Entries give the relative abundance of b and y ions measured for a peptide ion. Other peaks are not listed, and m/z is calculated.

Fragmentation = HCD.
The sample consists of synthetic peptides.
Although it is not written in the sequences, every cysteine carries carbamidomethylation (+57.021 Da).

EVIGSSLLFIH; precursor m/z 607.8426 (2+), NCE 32
873.483 [1.000] (y8)
229.118 [0.870] (b2)
156.077 [0.540] (y1)
416.229 [0.460] (y3)
986.567 [0.450] (y9)
269.161 [0.370] (y2)
529.313 [0.320] (y4)
729.429 [0.260] (y6)
816.461 [0.250] (y7)
642.397 [0.160] (y5)
342.202 [0.050] (b3)
493.787 [0.040] (y9^2)
399.224 [0.030] (b4)
321.702 [0.010] (y5^2)
408.734 [0.010] (y7^2)
799.456 [0.010] (b8)

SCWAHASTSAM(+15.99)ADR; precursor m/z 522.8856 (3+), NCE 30
531.735 [1.000] (y10^2)
660.294 [1.000] (y12^2)
248.070 [0.940] (b2)
508.218 [0.820] (y4)
361.183 [0.610] (y3)
579.255 [0.550] (y5)
666.288 [0.530] (y6)
175.119 [0.480] (y1)
567.254 [0.390] (y11^2)
925.404 [0.380] (y9)
854.367 [0.370] (y8)
767.335 [0.210] (y7)
321.626 [0.200] (b5^2)
740.309 [0.190] (y13^2)
254.613 [0.170] (y4^2)
290.131 [0.160] (y5^2)
642.245 [0.140] (b5)
333.647 [0.120] (y6^2)
800.314 [0.120] (b7)
357.145 [0.110] (b6^2)
400.661 [0.080] (b7^2)
434.149 [0.070] (b3)
1062.463 [0.060] (y10)
901.362 [0.050] (b8)
505.186 [0.040] (b4)
988.394 [0.040] (b9)
1059.431 [0.040] (b10)
384.171 [0.030] (y7^2)

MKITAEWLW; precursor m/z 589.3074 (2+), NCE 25
973.518 [1.000] (b8)
205.097 [0.850] (y1)
860.433 [0.520] (b7)
318.181 [0.310] (y2)
674.354 [0.160] (b6)
474.274 [0.110] (b4)
545.312 [0.090] (b5)
260.143 [0.070] (b2)
430.720 [0.070] (b7^2)
504.261 [0.070] (y3)
373.227 [0.060] (b3)
487.262 [0.050] (b8^2)
633.303 [0.030] (y4)
918.472 [0.030] (y7)
1046.567 [0.030] (y8)
704.340 [0.020] (y5)
805.388 [0.020] (y6)

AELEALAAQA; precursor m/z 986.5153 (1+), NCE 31
314.171 [1.000] (b3)
514.251 [0.820] (b5)
627.335 [0.470] (b6)
698.372 [0.440] (b7)
201.087 [0.430] (b2)
443.214 [0.400] (b4)
218.114 [0.140] (y2)
769.409 [0.110] (b8)
289.151 [0.090] (y3)
473.272 [0.040] (y5)
360.188 [0.030] (y4)

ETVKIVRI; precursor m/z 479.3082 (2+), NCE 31
628.450 [1.000] (y5)
500.355 [0.969] (y4)
413.761 [0.784] (b7^2)
387.271 [0.546] (y3)
727.519 [0.433] (y6)
314.729 [0.330] (y5^2)
231.098 [0.206] (b2)
364.263 [0.206] (y6^2)
414.787 [0.196] (y7^2)
132.102 [0.144] (y1)
288.203 [0.062] (y2)
828.567 [0.062] (y7)

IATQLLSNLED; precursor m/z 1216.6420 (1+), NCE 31
414.235 [1.000] (b4)
527.319 [0.940] (b5)
954.562 [0.320] (b9)
640.403 [0.210] (b6)
841.478 [0.190] (b8)
185.128 [0.120] (b2)
286.176 [0.070] (b3)
376.171 [0.050] (y3)
690.330 [0.050] (y6)
727.435 [0.050] (b7)

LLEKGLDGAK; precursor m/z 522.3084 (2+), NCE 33
817.441 [1.000] (y8)
560.304 [0.820] (y6)
688.399 [0.640] (y7)
465.766 [0.480] (y9^2)
147.113 [0.420] (y1)
275.171 [0.410] (y3)
227.175 [0.370] (b2)
930.525 [0.280] (y9)
390.198 [0.160] (y4)
409.224 [0.120] (y8^2)
769.445 [0.100] (b7)
218.150 [0.080] (y2)
344.703 [0.080] (y7^2)
503.282 [0.080] (y5)
356.218 [0.060] (b3)
897.504 [0.050] (b9)
541.334 [0.030] (b5)
826.467 [0.030] (b8)

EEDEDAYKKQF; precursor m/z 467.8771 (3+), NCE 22
572.269 [1.000] (y9^2)
514.756 [0.200] (y8^2)
450.235 [0.170] (y7^2)
392.721 [0.090] (y6^2)
636.791 [0.050] (y10^2)
166.086 [0.020] (y1)
357.203 [0.020] (y5^2)
618.773 [0.020] (b10^2)
259.092 [0.010] (b2)
422.240 [0.010] (y3)

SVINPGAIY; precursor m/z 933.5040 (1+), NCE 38
187.108 [1.000] (b2)
520.277 [0.588] (y5)
300.192 [0.353] (b3)
295.165 [0.177] (y2)
182.081 [0.118] (y1)
414.235 [0.118] (b4)
639.346 [0.059] (b7)

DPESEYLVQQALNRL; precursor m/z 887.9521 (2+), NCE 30
842.484 [1.000] (y7)
941.553 [0.790] (y8)
342.130 [0.580] (b3)
1054.637 [0.530] (y9)
721.268 [0.500] (b6)
1217.700 [0.440] (y10)
714.426 [0.420] (y6)
402.246 [0.400] (y3)
586.367 [0.400] (y5)
558.204 [0.390] (b5)
834.352 [0.380] (b7)
213.087 [0.370] (b2)
515.330 [0.310] (y4)
429.162 [0.260] (b4)
1433.775 [0.220] (y12)
1346.743 [0.170] (y11)
933.420 [0.160] (b8)
288.203 [0.140] (y2)
1562.817 [0.040] (y13)
1061.479 [0.030] (b9)
1260.574 [0.030] (b11)
830.439 [0.020] (y14^2)
1189.537 [0.020] (b10)